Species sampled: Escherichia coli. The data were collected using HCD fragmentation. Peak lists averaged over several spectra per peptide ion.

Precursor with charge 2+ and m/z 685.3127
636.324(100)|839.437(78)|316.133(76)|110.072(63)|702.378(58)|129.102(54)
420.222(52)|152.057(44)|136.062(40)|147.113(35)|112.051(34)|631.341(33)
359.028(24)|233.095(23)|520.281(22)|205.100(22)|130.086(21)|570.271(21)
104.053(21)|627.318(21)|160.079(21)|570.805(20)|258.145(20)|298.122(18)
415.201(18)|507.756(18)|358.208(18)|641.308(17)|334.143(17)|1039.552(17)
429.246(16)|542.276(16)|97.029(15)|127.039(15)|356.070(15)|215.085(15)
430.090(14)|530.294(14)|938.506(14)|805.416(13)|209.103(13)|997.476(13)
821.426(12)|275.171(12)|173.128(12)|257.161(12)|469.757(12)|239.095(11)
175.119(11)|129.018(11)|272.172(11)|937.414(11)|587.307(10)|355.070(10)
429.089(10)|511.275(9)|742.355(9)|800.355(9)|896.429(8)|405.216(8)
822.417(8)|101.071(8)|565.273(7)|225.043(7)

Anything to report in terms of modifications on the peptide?
Yes, report phosphorylation on T10.

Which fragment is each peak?
147.113 y1 +K | 275.171 y2 +Q | 800.355 y7 | 937.414 y8 +H | 233.095 b2 +MT | 334.143 b3 +T | 570.271 b5 +VH | 641.308 b6 +A | 742.355 b7 +T | 129.102 y1-H2O | 130.086 y1-NH3 | 257.161 y2-H2O | 258.145 y2-NH3 | 358.208 y3-H3PO4 | 429.246 y4-H3PO4 | 530.294 y5-H3PO4 | 631.341 y6-H3PO4 | 702.378 y7-H3PO4 | 839.437 y8-H3PO4 | 420.222 y8-H3PO4++ | 938.506 y9-H3PO4 | 469.757 y9-H3PO4++ | 1039.552 y10-H3PO4 | 520.281 y10-H3PO4++ | 570.805 y11-H3PO4++ | 215.085 b2-H2O | 316.133 b3-H2O | 415.201 b4-H2O | 896.429 b9-H2O | 997.476 b10-H3PO4 | 205.100 a2 | 542.276 a5 | 636.324 prec-H3PO4++ | 209.103 internal-HA | 101.071 imm. Q | 104.053 imm. M | 110.072 imm. H

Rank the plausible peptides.
1) MTTVHATTAT[+79.9663]QK | 0.85
2) MTTVHATT[+79.9663]ATQK | 0.10

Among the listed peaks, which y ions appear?
y1, y2, y7 and y8.